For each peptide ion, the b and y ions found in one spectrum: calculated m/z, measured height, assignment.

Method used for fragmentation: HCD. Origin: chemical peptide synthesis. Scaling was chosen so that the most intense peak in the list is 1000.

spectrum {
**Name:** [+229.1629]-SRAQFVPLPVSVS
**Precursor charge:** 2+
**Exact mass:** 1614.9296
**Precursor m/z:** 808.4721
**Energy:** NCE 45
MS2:
106.050 10 <y1>
205.118 70 <y2>
292.150 20 <y3>
317.202 50 <b1>
459.772 1000 <b6(2+)>
473.303 160 <b2>
488.271 40 <y5>
508.298 990 <b7(2+)>
544.340 130 <b3>
564.840 350 <b8(2+)>
613.366 60 <b9(2+)>
672.399 170 <b4>
819.467 370 <b5>
918.536 340 <b6>
944.545 30 <y9>
1015.589 70 <b7>
1128.673 170 <b8>
}

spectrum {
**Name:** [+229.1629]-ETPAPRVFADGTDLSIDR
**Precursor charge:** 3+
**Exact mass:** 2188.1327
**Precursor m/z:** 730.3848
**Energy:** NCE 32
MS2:
175.119 530 <y1>
290.146 30 <y2>
359.213 140 <b1>
441.256 150 <b6(2+)>
460.260 120 <b2>
490.262 30 <y4>
490.790 20 <b7(2+)>
564.324 30 <b8(2+)>
599.843 40 <b9(2+)>
603.346 510 <y5>
628.350 230 <b4>
657.356 1000 <b10(2+)>
685.867 40 <b11(2+)>
718.373 60 <y6>
736.391 30 <b12(2+)>
781.402 20 <y14(2+)>
793.904 930 <b13(2+)>
819.421 20 <y7>
850.446 120 <b14(2+)>
865.447 190 <y16(2+)>
876.442 540 <y8>
893.962 190 <b15(2+)>
915.971 190 <y17(2+)>
950.504 40 <b16(2+)>
991.469 110 <y9>
1008.018 580 <b17(2+)>
1062.506 110 <y10>
1209.575 90 <y11>
1308.643 80 <y12>
}

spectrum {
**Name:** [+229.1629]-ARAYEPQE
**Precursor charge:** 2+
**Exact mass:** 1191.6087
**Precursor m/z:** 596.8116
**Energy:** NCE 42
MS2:
148.060 130 <y1>
276.119 220 <y2>
301.207 100 <b1>
346.208 160 <b4(2+)>
373.172 590 <y3>
410.729 1000 <b5(2+)>
457.308 110 <b2>
459.256 760 <b6(2+)>
523.285 310 <b7(2+)>
528.346 70 <b3>
691.409 140 <b4>
820.451 630 <b5>
}

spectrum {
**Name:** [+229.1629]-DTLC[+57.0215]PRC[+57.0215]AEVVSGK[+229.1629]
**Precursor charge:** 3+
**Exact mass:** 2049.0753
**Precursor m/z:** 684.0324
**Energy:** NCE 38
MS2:
345.197 890 <b1>
376.276 720 <y1>
433.297 470 <y2>
446.245 490 <b2>
486.760 210 <b6(2+)>
520.329 1000 <y3>
559.329 610 <b3>
566.776 30 <b7(2+)>
602.294 50 <b8(2+)>
619.398 590 <y4>
666.369 80 <y10(2+)>
666.816 330 <b9(2+)>
716.350 90 <b10(2+)>
718.466 240 <y5>
719.360 870 <b4>
746.384 30 <y11(2+)>
765.884 60 <b11(2+)>
809.400 30 <b12(2+)>
816.412 40 <b5>
847.509 30 <y6>
853.450 110 <y13(2+)>
918.546 70 <y7>
1078.576 50 <y8>
1332.624 40 <b9>
1431.692 40 <b10>
}

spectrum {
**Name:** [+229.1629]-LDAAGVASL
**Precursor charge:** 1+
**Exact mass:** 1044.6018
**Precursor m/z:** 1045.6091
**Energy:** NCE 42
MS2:
219.134 20 <y2>
343.254 170 <b1>
458.281 1000 <b2>
529.318 330 <b3>
600.355 250 <b4>
657.377 360 <b5>
756.445 50 <b6>
827.482 10 <b7>
}

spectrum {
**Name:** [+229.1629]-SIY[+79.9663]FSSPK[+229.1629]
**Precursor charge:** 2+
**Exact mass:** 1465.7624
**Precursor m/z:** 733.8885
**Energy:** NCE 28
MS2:
317.202 450 <b1>
376.276 180 <y1>
430.286 280 <b2>
473.328 1000 <y2>
560.361 210 <y3>
647.393 180 <y4>
673.316 140 <b3>
794.461 160 <y5>
820.384 100 <b4>
907.416 60 <b5>
994.448 100 <b6>
1037.491 100 <y6>
1091.501 20 <b7>
1150.575 110 <y7>
}

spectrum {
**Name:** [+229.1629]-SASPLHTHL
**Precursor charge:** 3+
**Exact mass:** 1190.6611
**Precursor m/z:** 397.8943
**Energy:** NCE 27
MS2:
132.102 350 <y1>
254.137 290 <y4(2+)>
269.161 790 <y2>
359.206 800 <y6(2+)>
370.208 430 <y3>
388.239 300 <b2>
411.737 300 <b6(2+)>
462.261 400 <b7(2+)>
475.271 1000 <b3>
507.267 670 <y4>
530.790 250 <b8(2+)>
620.352 200 <y5>
685.408 280 <b5>
717.404 320 <y6>
923.515 200 <b7>
}

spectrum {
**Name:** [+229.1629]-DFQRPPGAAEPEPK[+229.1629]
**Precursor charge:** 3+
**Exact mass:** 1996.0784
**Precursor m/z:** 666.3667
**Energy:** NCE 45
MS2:
237.168 60 <y2(2+)>
345.197 550 <b1>
376.276 300 <y1>
388.716 40 <b4(2+)>
414.737 30 <y5(2+)>
437.243 10 <b5(2+)>
473.328 1000 <y2>
492.266 230 <b2>
514.285 20 <y8(2+)>
549.798 40 <b8(2+)>
585.317 20 <b9(2+)>
611.337 20 <y10(2+)>
620.324 170 <b3>
649.838 50 <b10(2+)>
698.365 20 <b11(2+)>
699.424 140 <y4>
762.886 10 <b12(2+)>
776.425 50 <b4>
828.466 10 <y5>
899.504 10 <y6>
1027.552 10 <b7>
1124.615 10 <y9>
1298.669 20 <b10>
}

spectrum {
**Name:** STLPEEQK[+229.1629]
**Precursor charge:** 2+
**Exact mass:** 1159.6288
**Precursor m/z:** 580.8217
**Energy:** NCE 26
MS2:
189.087 30 <b2>
302.171 10 <b3>
376.276 60 <y1>
430.240 1000 <y5(2+)>
486.782 180 <y6(2+)>
504.334 60 <y2>
633.377 70 <y3>
762.419 40 <y4>
859.472 280 <y5>
}